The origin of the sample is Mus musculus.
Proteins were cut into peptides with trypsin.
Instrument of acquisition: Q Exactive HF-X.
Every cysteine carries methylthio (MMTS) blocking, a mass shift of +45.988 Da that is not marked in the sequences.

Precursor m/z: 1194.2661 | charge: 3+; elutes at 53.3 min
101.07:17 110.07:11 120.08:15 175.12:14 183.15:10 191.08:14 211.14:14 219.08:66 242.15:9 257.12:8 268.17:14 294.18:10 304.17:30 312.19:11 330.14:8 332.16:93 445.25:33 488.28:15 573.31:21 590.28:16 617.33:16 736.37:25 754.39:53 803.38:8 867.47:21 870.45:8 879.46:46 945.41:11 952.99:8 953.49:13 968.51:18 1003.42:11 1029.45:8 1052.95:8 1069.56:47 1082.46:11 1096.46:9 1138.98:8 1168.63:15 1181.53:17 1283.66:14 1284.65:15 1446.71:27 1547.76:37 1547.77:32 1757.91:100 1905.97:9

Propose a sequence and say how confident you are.
M[Oxidation]ALLQYGSQNQQQVAFPLTYN[Deamidated]VTTIHEALER, very strong

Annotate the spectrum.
{"101.07": "imm Q", "110.07": "imm H", "120.08": "imm F", "175.12": "y1", "183.15": "int PL-28", "191.08": "a2", "211.14": "int PL", "219.08": "b2", "242.15": "int LQ", "257.12": "int QQ", "268.17": "b3-64", "294.18": "int PLT-18", "304.17": "a3", "312.19": "int PLT", "330.14": "int SQN", "332.16": "b3", "445.25": "b4", "488.28": "y4", "573.31": "b5", "590.28": "int PLTYN[Deamidated]", "617.33": "y5", "736.37": "b6", "754.39": "y6", "867.47": "y7", "870.45": "y15-18^2", "879.46": "y15^2", "952.99": "y16^2", "953.49": "y16^2 M+1", "968.51": "y8", "1069.56": "y9", "1168.63": "y10", "1283.66": "y11", "1446.71": "y12", "1547.77": "y13", "1757.91": "y15"}

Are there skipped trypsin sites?
There are none.

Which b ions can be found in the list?
b2, b3, b4, b5 and b6.